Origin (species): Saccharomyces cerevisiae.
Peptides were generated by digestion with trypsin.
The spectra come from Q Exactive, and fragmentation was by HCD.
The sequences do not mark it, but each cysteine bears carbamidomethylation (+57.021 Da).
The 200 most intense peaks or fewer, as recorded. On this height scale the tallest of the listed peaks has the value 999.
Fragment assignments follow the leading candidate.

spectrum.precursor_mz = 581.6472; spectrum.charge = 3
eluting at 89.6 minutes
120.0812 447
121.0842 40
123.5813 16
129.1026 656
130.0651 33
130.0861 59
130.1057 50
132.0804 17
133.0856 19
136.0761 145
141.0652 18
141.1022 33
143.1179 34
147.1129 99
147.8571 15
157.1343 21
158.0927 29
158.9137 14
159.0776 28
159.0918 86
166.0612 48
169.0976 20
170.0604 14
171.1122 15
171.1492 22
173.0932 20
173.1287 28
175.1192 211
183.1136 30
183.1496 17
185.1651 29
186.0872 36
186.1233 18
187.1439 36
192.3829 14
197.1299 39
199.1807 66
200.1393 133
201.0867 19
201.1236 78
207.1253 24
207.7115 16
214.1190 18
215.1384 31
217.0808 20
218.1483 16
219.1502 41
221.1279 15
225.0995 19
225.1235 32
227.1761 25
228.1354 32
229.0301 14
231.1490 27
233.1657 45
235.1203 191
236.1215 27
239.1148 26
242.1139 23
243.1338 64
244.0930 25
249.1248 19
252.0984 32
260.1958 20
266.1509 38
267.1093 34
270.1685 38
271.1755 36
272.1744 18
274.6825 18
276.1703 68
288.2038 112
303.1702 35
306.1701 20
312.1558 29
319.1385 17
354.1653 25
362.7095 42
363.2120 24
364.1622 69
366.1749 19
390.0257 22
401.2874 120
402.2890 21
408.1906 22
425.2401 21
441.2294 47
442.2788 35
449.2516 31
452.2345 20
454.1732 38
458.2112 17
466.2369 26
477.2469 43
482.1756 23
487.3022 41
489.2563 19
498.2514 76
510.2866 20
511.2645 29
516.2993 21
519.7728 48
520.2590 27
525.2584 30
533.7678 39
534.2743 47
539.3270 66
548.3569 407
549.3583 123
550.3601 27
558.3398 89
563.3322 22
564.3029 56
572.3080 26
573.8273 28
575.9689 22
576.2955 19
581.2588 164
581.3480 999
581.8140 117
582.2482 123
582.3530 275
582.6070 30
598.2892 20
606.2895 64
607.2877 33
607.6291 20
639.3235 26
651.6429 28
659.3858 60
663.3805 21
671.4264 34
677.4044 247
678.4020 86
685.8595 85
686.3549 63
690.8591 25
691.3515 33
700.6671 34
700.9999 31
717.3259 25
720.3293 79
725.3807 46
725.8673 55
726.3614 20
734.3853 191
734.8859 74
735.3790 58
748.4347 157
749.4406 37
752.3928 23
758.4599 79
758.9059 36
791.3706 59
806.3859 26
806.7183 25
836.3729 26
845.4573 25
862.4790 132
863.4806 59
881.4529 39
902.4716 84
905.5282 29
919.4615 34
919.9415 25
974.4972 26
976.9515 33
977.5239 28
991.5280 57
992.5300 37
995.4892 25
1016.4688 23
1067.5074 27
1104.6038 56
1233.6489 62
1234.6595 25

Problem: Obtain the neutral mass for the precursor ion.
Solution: Evaluating 3 × (m/z − 1.00728) gives 1741.920 Da.

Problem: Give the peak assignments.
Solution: 175.1192 [y1 +R] | 288.2038 [y2 +L] | 401.2874 [y3 +L] | 548.3569 [y4 +F] | 274.6825 [y4^2] | 677.4044 [y5 +E] | 748.4347 [y6 +A] | 862.4790 [y7 +N] | 991.5280 [y8 +E] | 1104.6038 [y9 +L] | 1233.6489 [y10 +E] | 685.8595 [y11^2 +H] | 734.3853 [y12^2 +P] | 276.1703 [b2 +FK] | 510.2866 [b4 +PH] | 639.3235 [b5 +E] | 881.4529 [b7 +LE] | 441.2294 [b7^2] | 995.4892 [b8 +N] | 498.2514 [b8^2] | 533.7678 [b9^2 +A] | 598.2892 [b10^2 +E] | 158.0927 [y1-17] | 271.1755 [y2-17] | 659.3858 [y5-18] | 845.4573 [y7-17] | 974.4972 [y8-17] | 725.3807 [y12-18^2] | 725.8673 [y12-17^2] | 525.2584 [b9-17^2] | 575.9689 [prec-17^3] | 173.0932 [internal AE-28] | 186.0872 [internal NA] | 199.1807 [internal LL-28] | 201.0867 [internal AE] | 207.1253 [internal PH-28] | 215.1384 [internal EL-28] | 225.1235 [internal EL-18] | 227.1761 [internal LL] | 235.1203 [internal PH] | 239.1148 [internal HE-28] | 243.1338 [internal EL] | 244.0930 [internal EN] | 267.1093 [internal HE] | 363.2120 [internal KPH] | 364.1622 [internal PHE] | 477.2469 [internal PHEL] | 606.2895 [internal PHELE] | 720.3293 [internal PHELEN] | 120.0812 [imm(F)] | 121.0842 [imm(F) iso1] | 236.1215 [internal PH iso1] | 402.2890 [y3 iso1] | 534.2743 [b9^2 iso1] | 549.3583 [y4 iso1] | 550.3601 [y4 iso2] | 607.2877 [internal PHELE iso1] | 678.4020 [y5 iso1] | 686.3549 [y11^2 iso1] | 734.8859 [y12^2 iso1] | 749.4406 [y6 iso1] | 863.4806 [y7 iso1] | 992.5300 [y8 iso1] | 1234.6595 [y10 iso1]

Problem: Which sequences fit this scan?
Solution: FKPHELENAEFLLR
Probability: 0.99

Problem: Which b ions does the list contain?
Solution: b2, b4, b5, b7, b8, b9 and b10.

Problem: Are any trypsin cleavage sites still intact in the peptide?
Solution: Count: 0.